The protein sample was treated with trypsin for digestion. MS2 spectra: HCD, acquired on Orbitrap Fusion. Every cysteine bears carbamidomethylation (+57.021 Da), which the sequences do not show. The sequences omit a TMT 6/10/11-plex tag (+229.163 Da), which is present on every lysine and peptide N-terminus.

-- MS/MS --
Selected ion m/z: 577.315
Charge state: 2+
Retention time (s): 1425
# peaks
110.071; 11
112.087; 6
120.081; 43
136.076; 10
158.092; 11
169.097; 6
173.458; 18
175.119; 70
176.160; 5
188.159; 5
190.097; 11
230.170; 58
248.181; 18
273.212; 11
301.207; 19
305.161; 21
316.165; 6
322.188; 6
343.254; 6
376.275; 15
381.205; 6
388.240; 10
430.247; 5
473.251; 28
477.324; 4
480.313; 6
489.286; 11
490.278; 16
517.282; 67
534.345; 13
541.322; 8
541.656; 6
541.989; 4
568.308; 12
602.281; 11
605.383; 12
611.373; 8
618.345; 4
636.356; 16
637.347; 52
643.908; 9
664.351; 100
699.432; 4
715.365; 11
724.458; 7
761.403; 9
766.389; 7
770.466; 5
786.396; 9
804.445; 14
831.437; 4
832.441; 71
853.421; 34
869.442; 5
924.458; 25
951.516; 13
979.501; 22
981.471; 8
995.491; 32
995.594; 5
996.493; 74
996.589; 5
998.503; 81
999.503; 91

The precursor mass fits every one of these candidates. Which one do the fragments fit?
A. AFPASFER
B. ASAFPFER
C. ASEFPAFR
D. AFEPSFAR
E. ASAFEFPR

C

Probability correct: 0.99
Peak assignments: y1 at 175.119 | y2 at 322.188 | y4 at 490.278 | y5 at 637.347 | y6 at 766.389 | y7 at 853.421 | b1 at 301.207 | b2 at 388.240 | b3 at 517.282 | b4 at 664.351 | b5 at 761.403 | b6 at 832.441 | b7 at 979.501 | y1-NH3 at 158.092 | y2-NH3 at 305.161 | y4-NH3 at 473.251 | a1 at 273.212 | a3 at 489.286 | a4 at 636.356 | a6 at 804.445 | a7 at 951.516 | precursor-H2O++ at 568.308 | int. PA at 169.097 | int. FPA at 316.165 | imm(R-NH3) at 112.087 | imm(F) at 120.081 | cleaved tag at 230.170